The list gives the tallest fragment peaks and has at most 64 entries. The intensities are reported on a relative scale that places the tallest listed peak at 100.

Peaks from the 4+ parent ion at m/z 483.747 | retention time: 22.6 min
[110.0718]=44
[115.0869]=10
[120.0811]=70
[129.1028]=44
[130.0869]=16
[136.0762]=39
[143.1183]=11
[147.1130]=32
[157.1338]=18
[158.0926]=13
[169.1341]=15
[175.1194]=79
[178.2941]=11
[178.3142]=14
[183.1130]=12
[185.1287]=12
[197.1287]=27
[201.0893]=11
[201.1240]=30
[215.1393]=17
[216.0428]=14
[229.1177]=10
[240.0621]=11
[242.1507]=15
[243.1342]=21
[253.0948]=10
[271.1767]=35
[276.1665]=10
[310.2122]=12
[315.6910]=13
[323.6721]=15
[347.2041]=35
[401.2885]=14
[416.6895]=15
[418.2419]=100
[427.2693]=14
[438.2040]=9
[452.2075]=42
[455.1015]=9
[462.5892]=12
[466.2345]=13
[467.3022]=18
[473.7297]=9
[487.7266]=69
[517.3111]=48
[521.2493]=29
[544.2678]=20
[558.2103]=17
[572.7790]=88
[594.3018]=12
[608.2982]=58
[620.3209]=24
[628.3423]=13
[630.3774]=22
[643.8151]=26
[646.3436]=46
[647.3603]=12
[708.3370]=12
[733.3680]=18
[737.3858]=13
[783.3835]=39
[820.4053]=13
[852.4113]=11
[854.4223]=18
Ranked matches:
#1 [+57.0215]-AGTHDVHGAALGAAEVAATR, probability 0.20
#2 AGTHD[+57.0215]VHGAALGAAEVAATR, probability 0.20
#3 AGTHDVH[+57.0215]GAALGAAEVAATR, probability 0.15
#4 AGTH[+57.0215]DVHGAALGAAEVAATR, probability 0.15
The site of the modification is ambiguous.
Explained peaks (best match): 110.0718 (H immonium); 157.1338 (int(AL-CO)); 158.0926 (a2); 175.1194 (y1); 185.1287 (int(AL)); 201.0893 (int(AE)); 201.1240 (int(EV-CO)); 229.1177 (int(EV)); 242.1507 (int(ALG)); 253.0948 (int(HD)); 276.1665 (y2); 347.2041 (y3); 416.6895 (b8^2); 418.2419 (y4); 452.2075 (b9^2); 487.7266 (b10^2); 517.3111 (y5); 544.2678 (b11^2); 572.7790 (b12^2); 608.2982 (b13^2); 628.3423 (y6-H2O); 643.8151 (b14^2); 708.3370 (b15^2)

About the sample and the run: Peptides were generated by digestion with trypsin. Fragmentation by HCD; spectra measured on Orbitrap Fusion Lumos.